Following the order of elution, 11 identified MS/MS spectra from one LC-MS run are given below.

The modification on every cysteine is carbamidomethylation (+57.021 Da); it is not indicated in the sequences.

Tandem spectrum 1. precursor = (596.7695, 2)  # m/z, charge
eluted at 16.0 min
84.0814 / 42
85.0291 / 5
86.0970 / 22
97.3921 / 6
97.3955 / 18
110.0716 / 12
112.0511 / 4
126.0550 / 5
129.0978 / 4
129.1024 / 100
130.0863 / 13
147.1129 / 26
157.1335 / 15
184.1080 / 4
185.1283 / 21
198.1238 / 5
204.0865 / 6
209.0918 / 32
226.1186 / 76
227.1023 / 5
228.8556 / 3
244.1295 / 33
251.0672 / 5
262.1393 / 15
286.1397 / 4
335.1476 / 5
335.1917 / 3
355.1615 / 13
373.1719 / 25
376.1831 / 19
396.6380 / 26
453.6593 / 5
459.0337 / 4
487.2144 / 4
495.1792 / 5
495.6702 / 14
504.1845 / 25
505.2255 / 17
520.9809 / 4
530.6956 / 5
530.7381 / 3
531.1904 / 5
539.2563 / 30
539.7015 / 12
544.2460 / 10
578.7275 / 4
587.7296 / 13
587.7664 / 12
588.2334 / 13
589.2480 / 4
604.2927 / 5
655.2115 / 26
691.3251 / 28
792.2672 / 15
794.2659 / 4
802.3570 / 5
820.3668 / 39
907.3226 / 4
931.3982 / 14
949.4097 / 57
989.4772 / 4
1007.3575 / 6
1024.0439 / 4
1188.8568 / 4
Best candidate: DKEESVENDK
P(correct): 99%
Calculated mass: 1191.5255 Da; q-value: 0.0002; Organism: Porites lobata
Peak assignments:
84.0814  immonium K-NH3
129.1024  y1-H2O
130.0863  y1-NH3
147.1129  y1
226.1186  b2-H2O
227.1023  b2-NH3
244.1295  b2
262.1393  y2
355.1615  b3-H2O
373.1719  b3
376.1831  y3
487.2144  y4-H2O
505.2255  y4
530.7381  y9-NH3^2
539.2563  y9^2
587.7664  precursor-H2O^2
589.2480  b5
604.2927  y5
691.3251  y6
802.3570  y7-H2O
820.3668  y7
931.3982  b8
949.4097  y8
Looks chimeric with: LATNHCCCR, charge 2, m/z 596.24; its peaks: b2 185.1283, y2 335.1476, y3 495.1792, y4 655.2115, y5 792.2672, y7 1007.3575

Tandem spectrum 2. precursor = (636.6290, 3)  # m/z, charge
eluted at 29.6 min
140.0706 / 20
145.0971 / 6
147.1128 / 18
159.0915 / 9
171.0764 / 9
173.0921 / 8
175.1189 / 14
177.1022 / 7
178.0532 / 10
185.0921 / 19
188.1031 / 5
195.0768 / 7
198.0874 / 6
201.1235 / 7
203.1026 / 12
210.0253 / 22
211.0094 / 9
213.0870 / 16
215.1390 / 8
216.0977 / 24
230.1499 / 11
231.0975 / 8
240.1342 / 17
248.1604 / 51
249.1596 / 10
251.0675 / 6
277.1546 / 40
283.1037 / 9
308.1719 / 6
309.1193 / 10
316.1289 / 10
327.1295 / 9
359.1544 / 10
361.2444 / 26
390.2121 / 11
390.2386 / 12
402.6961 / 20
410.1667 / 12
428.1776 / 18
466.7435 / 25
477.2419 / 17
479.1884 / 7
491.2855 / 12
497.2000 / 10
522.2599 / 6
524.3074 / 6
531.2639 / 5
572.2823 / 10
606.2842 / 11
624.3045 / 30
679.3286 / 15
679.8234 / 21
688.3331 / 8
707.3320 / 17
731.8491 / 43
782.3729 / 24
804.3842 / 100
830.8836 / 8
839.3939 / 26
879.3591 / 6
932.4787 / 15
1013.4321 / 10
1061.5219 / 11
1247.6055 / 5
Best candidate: ETNTSQWEKPTESSQR
P(correct): 99%
Calculated mass: 1906.8657 Da; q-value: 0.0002; Organism: Porites lobata
Peak assignments:
159.0915  immonium W
175.1189  y1
188.1031  internal TN-CO
198.0874  internal TN-H2O
203.1026  a2
213.0870  b2-H2O
216.0977  internal TN
231.0975  b2
316.1289  internal WE
327.1295  b3-H2O
390.2121  y3
402.6961  y7^2
428.1776  b4-H2O
466.7435  y8^2
477.2419  y4
522.2599  y9-H2O^2
531.2639  y9^2
572.2823  internal QWEK
606.2842  y5
624.3045  y10^2
679.3286  y11-H2O^2
679.8234  y11-NH3^2
688.3331  y11^2
707.3320  y6
731.8491  y12^2
782.3729  y13^2
804.3842  y7
830.8836  y14-NH3^2
839.3939  y14^2
932.4787  y8
1061.5219  y9
1247.6055  y10

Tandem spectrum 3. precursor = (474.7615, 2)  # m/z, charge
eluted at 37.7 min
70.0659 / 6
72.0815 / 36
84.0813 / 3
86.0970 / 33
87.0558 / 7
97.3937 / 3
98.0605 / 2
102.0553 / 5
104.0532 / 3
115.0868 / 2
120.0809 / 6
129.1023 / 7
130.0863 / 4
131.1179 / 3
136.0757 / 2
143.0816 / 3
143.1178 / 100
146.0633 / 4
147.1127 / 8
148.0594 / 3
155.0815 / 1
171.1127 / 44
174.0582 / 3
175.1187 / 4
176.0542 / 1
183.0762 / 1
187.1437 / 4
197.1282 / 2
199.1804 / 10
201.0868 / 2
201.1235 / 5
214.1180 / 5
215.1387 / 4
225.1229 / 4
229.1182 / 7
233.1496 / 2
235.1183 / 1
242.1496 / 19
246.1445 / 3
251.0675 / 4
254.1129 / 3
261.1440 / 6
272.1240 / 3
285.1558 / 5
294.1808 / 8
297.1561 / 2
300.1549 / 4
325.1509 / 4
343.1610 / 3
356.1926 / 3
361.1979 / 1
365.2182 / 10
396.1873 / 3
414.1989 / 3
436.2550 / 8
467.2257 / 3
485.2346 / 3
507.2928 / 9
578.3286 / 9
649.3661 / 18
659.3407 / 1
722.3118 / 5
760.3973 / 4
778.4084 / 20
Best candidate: AVEAAAAAFK
P(correct): 99%
Calculated mass: 947.5076 Da; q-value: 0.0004; Organism: Porites lobata
Peak assignments:
72.0815  immonium V
84.0813  immonium K-NH3
102.0553  immonium E
115.0868  internal AA-CO
120.0809  immonium F
129.1023  y1-H2O
130.0863  y1-NH3
143.0816  internal AA
143.1178  a2
147.1127  y1
171.1127  b2
183.0762  internal EA-H2O
201.0868  internal EA
201.1235  internal VE-CO
214.1180  internal AAA
229.1182  internal VE
254.1129  internal EAA-H2O
272.1240  internal EAA
285.1558  internal AAAA
294.1808  y2
300.1549  b3
343.1610  internal EAAA
365.2182  y3
436.2550  y4
507.2928  y5
578.3286  y6
649.3661  y7
760.3973  y8-H2O
778.4084  y8

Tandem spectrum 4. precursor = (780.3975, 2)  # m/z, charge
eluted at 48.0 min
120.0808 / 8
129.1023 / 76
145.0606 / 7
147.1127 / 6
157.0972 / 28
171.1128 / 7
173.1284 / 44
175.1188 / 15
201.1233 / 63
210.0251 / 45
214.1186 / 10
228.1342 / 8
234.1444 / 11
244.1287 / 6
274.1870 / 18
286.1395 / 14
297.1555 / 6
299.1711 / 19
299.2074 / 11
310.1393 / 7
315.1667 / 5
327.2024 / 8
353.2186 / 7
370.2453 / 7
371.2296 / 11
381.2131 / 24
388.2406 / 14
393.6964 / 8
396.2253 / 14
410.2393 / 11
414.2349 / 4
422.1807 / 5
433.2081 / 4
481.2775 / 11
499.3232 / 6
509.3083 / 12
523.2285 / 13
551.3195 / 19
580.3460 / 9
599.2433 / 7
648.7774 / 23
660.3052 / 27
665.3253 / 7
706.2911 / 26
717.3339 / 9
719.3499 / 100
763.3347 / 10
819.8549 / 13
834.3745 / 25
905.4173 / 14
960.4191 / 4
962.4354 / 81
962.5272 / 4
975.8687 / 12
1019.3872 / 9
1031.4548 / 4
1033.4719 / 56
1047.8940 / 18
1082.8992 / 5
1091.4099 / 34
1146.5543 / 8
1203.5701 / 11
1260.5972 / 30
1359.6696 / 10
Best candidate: TVVGGLAGADPVTCSR
P(correct): 99%
Calculated mass: 1558.7773 Da; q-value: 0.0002
Peak assignments:
129.1023  internal VG-CO
157.0972  internal VG
171.1128  internal GL
173.1284  a2
175.1188  y1
201.1233  b2
214.1186  internal VGG
228.1342  internal GGL
299.1711  internal GGLA
327.2024  internal VGGL
396.2253  b5-H2O
414.2349  b5
422.1807  y3
509.3083  b6-H2O
523.2285  y4
580.3460  b7-H2O
719.3499  y6
834.3745  y7
905.4173  y8
962.4354  y9
1033.4719  y10
1146.5543  y11
1203.5701  y12
1260.5972  y13
1359.6696  y14

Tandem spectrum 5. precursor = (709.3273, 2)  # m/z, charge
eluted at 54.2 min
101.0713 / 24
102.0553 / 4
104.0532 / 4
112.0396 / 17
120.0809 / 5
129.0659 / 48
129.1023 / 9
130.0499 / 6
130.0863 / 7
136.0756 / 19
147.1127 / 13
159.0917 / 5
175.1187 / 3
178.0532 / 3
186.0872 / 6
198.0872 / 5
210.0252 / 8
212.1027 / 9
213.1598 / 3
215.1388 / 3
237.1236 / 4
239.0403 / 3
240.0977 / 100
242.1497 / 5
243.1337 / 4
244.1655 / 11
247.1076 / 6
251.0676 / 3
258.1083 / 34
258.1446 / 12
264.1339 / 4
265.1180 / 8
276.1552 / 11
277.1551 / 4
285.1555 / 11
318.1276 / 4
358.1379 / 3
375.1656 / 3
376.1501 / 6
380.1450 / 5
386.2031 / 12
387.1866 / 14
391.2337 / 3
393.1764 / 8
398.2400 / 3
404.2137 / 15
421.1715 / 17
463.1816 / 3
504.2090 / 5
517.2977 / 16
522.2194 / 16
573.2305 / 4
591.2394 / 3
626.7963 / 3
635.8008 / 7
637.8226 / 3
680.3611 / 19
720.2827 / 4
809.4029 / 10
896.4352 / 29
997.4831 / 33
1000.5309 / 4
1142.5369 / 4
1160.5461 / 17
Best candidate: (ac)-SQYTSEYLQEK
P(correct): 99%
Calculated mass: 1416.6409 Da; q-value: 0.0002; Organism: Porites lobata
Peak assignments:
101.0713  immonium Q
102.0553  a1
129.1023  y1-H2O
130.0499  b1
130.0863  y1-NH3
136.0756  immonium Y
147.1127  y1
237.1236  internal YT-CO
240.0977  b2-H2O
242.1497  internal LQ
247.1076  internal YT-H2O
258.1083  b2
258.1446  y2-H2O
265.1180  internal YT
276.1552  y2
277.1551  internal YL
318.1276  internal TSE
380.1450  internal SEY
386.2031  y3-H2O
387.1866  y3-NH3
393.1764  a3
404.2137  y3
421.1715  b3
504.2090  b4-H2O
517.2977  y4
522.2194  b4
591.2394  b5-H2O
635.8008  y10-H2O^2
680.3611  y5
720.2827  b6-H2O
809.4029  y6
896.4352  y7
997.4831  y8
1142.5369  y9-H2O
1160.5461  y9

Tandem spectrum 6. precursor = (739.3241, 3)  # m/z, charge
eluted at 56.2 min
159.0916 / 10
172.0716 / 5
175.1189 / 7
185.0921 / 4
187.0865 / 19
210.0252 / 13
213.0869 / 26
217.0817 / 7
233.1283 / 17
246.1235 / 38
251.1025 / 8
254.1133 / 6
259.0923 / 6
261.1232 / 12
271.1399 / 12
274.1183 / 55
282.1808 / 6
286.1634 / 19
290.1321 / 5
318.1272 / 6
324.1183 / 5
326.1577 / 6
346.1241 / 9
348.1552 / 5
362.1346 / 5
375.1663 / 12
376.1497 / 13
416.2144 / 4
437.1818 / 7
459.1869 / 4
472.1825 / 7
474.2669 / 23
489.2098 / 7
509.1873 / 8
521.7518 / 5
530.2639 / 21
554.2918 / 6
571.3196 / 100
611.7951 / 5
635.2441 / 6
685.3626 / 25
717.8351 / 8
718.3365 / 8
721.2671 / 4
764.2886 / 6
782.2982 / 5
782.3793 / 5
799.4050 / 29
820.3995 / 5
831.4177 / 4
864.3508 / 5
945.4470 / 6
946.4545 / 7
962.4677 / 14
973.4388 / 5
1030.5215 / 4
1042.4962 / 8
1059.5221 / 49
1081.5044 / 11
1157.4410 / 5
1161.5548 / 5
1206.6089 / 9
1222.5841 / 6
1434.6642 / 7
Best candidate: SWYSEEPDYPYNNPPTTR
P(correct): 99%
Calculated mass: 2214.9494 Da; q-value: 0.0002; Organism: Porites lobata
Peak assignments:
159.0916  immonium W
175.1189  y1
185.0921  internal PD-CO
213.0869  internal PD
217.0817  internal SE
233.1283  internal YP-CO
246.1235  a2
251.1025  internal YS
259.0923  internal EE
261.1232  internal YP
274.1183  b2
286.1634  y5^2
346.1241  internal SEE
375.1663  internal PYN
376.1497  internal PDY
437.1818  b3
474.2669  y4
489.2098  internal PYNN
509.1873  internal YSEE
521.7518  y9-NH3^2
530.2639  y9^2
554.2918  y5-NH3
571.3196  y5
611.7951  y10^2
635.2441  b5-H2O
685.3626  y6
717.8351  y12^2
718.3365  y12^2 13C
764.2886  b6-H2O
782.2982  b6
782.3793  y7-NH3
799.4050  y7
945.4470  y8-NH3
962.4677  y8
1042.4962  y9-NH3
1059.5221  y9
1157.4410  b9
1222.5841  y10
1434.6642  y12

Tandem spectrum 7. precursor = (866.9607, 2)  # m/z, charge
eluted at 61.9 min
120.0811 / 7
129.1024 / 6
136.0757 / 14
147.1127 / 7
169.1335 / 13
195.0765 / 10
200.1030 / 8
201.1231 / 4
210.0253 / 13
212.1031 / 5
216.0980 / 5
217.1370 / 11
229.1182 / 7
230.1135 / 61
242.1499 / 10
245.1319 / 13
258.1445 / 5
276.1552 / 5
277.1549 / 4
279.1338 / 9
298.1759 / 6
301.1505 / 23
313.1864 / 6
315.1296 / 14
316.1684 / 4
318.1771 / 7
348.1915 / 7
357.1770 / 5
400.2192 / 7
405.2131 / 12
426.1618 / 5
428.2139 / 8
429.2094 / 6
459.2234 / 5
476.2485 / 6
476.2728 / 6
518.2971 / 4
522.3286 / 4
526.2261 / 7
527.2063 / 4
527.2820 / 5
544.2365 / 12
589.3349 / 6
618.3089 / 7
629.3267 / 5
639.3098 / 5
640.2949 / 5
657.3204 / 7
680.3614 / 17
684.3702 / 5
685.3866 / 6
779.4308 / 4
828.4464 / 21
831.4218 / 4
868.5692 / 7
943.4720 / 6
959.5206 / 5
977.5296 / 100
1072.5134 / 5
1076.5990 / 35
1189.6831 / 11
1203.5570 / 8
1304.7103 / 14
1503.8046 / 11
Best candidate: TQAQDIVPTVGFTVEK
P(correct): 99%
Calculated mass: 1731.9043 Da; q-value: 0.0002; Organism: Porites lobata
Peak assignments:
120.0811  immonium F
129.1024  y1-H2O
147.1127  y1
200.1030  internal QA
201.1231  internal TV
212.1031  b2-H2O
229.1182  internal DI
230.1135  b2
258.1445  y2-H2O
276.1552  y2
298.1759  internal VPT
301.1505  b3
315.1296  internal AQD
348.1915  internal FTV
357.1770  internal QDI
405.2131  internal TVGF
428.2139  internal AQDI
429.2094  b4
476.2728  y4
526.2261  b5-H2O
527.2063  b5-NH3
544.2365  b5
629.3267  a6
639.3098  b6-H2O
640.2949  b6-NH3
657.3204  b6
680.3614  y6
779.4308  y7
959.5206  y9-H2O
977.5296  y9
1076.5990  y10
1189.6831  y11
1304.7103  y12
1503.8046  y14

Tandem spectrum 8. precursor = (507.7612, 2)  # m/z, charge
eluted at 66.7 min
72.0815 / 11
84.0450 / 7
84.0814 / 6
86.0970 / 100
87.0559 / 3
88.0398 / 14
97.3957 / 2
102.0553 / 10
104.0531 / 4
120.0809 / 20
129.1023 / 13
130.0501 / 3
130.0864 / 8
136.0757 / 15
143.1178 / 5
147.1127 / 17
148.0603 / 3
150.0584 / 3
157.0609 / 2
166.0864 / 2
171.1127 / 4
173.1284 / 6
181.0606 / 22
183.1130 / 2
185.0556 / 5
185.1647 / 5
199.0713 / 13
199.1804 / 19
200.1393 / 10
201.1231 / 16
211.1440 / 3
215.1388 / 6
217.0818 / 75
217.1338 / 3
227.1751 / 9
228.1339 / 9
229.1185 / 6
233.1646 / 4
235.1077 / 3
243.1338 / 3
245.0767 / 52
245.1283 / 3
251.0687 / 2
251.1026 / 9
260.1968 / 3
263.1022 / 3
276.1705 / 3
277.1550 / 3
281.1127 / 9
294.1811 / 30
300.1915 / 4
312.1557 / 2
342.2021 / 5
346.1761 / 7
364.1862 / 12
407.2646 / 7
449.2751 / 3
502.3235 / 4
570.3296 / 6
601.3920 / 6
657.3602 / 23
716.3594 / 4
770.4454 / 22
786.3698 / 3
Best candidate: DELSYIFK
P(correct): 99%
Calculated mass: 1013.5070 Da; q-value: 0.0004; Organism: Porites lobata
Peak assignments:
84.0450  immonium E-H2O
84.0814  immonium K-NH3
86.0970  immonium L/I
88.0398  a1
102.0553  immonium E
120.0809  immonium F
129.1023  y1-H2O
130.0864  y1-NH3
136.0757  immonium Y
147.1127  y1
173.1284  internal LS-CO
183.1130  internal LS-H2O
201.1231  internal LS
215.1388  internal EL-CO
217.0818  a2
243.1338  internal EL
245.0767  b2
251.1026  internal SY
276.1705  y2-H2O
277.1550  y2-NH3
294.1811  y2
346.1761  internal LSY-H2O
364.1862  internal LSY
407.2646  y3
570.3296  y4
657.3602  y5
770.4454  y6

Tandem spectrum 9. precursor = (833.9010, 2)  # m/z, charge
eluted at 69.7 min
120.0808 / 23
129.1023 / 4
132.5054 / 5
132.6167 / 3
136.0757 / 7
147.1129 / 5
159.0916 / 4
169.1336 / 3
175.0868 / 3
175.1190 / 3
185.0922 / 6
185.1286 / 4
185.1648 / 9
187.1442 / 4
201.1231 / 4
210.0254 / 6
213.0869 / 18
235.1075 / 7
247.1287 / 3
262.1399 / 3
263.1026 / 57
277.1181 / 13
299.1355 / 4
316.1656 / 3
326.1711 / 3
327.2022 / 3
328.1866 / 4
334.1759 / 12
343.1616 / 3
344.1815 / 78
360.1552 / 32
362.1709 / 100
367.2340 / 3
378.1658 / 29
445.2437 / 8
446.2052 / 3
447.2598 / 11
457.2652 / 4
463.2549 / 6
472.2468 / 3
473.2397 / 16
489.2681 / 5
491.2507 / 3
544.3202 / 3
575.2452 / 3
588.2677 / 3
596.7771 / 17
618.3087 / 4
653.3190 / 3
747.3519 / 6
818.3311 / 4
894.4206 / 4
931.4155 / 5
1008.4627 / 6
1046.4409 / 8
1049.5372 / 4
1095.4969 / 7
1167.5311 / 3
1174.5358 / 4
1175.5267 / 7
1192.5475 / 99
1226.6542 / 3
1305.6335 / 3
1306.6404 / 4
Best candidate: FDVIPSNFEENLDK
P(correct): 99%
Calculated mass: 1665.7886 Da; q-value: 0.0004; Organism: Porites lobata
Peak assignments:
120.0808  immonium F
129.1023  y1-H2O
147.1129  y1
185.0922  internal PS
235.1075  a2
262.1399  y2
263.1026  b2
277.1181  internal FE
299.1355  internal PSN
328.1866  internal DVI
334.1759  a3
343.1616  internal NLD
362.1709  b3
446.2052  internal PSNF
489.2681  y4
575.2452  internal PSNFE
588.2677  y10-NH3^2
596.7771  y10^2
618.3087  y5
653.3190  y11^2
747.3519  y6
894.4206  y7
1008.4627  y8
1095.4969  y9
1174.5358  y10-H2O
1175.5267  y10-NH3
1192.5475  y10
1305.6335  y11
1306.6404  y11 13C

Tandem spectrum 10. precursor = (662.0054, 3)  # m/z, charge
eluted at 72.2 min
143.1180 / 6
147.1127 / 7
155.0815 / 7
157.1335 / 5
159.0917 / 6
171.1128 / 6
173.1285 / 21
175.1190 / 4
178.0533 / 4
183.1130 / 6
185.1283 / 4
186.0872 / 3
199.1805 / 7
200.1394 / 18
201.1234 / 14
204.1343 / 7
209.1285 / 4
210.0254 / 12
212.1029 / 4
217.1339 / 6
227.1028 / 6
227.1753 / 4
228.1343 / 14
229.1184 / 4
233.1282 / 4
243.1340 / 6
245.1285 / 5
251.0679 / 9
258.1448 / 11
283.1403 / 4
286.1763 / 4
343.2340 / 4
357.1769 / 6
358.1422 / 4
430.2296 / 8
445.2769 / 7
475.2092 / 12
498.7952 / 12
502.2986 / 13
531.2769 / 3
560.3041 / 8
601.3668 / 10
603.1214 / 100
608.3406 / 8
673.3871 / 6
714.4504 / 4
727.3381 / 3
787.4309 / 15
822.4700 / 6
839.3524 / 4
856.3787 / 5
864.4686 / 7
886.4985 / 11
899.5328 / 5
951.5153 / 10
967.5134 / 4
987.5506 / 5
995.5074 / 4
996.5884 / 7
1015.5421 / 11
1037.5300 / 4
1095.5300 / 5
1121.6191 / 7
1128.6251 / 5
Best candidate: NLEAANNELEVNLDNALK
P(correct): 99%
Calculated mass: 1982.9909 Da; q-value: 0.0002; Organism: Porites lobata
Peak assignments:
147.1127  y1
200.1394  a2
228.1343  b2
357.1769  b3
445.2769  y4
560.3041  y5
673.3871  y6
727.3381  b7
787.4309  y7
839.3524  b8-NH3
856.3787  b8
886.4985  y8
1015.5421  y9
1128.6251  y10

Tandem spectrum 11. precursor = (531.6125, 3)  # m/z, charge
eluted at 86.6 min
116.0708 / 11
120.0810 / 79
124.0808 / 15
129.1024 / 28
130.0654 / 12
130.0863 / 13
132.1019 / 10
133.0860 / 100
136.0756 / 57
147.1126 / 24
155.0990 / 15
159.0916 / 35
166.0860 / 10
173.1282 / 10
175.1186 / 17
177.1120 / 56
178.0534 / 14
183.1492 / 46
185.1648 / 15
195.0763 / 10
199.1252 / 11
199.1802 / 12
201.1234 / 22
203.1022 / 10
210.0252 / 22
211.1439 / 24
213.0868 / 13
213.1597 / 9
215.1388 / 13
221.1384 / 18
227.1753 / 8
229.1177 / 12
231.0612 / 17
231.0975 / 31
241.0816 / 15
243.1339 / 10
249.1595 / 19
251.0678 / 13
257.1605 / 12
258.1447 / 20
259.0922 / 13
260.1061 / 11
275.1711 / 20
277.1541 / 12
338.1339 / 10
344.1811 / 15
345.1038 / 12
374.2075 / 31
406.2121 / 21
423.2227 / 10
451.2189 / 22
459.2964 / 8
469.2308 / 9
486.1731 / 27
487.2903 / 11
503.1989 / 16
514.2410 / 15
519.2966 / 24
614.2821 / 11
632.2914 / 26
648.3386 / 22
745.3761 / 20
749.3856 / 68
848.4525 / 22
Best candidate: EEPIYIVTELMQK
P(correct): 99%
Calculated mass: 1591.8167 Da; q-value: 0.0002; Organism: Porites lobata
Peak assignments:
129.1024  y1-H2O
130.0863  y1-NH3
136.0756  immonium Y
147.1126  y1
231.0975  a2
241.0816  b2-H2O
257.1605  y2-H2O
258.1447  y2-NH3
259.0922  b2
275.1711  y2
338.1339  b3-H2O
344.1811  internal TEL
374.2075  internal PIY
406.2121  y3
451.2189  b4-H2O
469.2308  b4
487.2903  internal PIYI
519.2966  y4
614.2821  b5-H2O
632.2914  b5
648.3386  y5
745.3761  b6
749.3856  y6
848.4525  y7

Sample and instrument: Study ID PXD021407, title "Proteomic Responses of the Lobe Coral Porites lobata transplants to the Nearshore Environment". This sample is of Porites lobata origin. Reciprocal transplant experiment with lobe coral colonies from a polluted nearshore site and a less polluted offshore site, testing whether the populations are locally adapted. Fragments of three colonies per population were back- or cross-transplanted for 30 days (4 origin-by-site treatments) and the coral host proteome was compared. Conditions of this sample: material: coral fragment; extract: host S9 post-mitochondrial protein fraction, tryptic digest. Digestion protease: trypsin. MS instrument: Q Exactive | fragmentation: HCD.